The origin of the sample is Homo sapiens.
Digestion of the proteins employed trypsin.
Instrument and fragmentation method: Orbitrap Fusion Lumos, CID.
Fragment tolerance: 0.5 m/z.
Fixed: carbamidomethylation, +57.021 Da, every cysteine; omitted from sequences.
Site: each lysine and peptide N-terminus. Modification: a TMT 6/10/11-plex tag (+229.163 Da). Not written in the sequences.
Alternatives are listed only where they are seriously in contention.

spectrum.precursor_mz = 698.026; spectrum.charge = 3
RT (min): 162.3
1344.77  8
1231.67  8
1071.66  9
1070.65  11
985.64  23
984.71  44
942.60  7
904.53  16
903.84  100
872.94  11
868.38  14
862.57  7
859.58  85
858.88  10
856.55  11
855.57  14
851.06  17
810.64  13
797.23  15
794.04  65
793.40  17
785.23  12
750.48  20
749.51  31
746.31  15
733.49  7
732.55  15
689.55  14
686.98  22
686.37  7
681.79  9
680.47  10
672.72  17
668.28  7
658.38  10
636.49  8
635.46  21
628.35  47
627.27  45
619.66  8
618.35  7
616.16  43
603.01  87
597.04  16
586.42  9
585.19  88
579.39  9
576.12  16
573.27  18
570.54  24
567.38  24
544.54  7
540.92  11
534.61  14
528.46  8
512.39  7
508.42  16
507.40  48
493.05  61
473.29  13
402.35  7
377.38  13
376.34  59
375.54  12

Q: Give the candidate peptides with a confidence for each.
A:
1) FSYDLSQCINQMK	0.99

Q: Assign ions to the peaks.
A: 376.34: y1; 507.40: y2; 635.46: y3; 749.51: y4; 375.54: y4++; 862.57: y5; 576.12: y7++; 619.66: y8++; 627.27: b3; 855.57: b5; 942.60: b6; 1070.65: b7; 616.16: b8++; 672.72: b9++; 793.40: b11++; 618.35: y3-NH3; 858.88: b12++ or y12++; 508.42: y2 M+1; 636.49: y3 M+1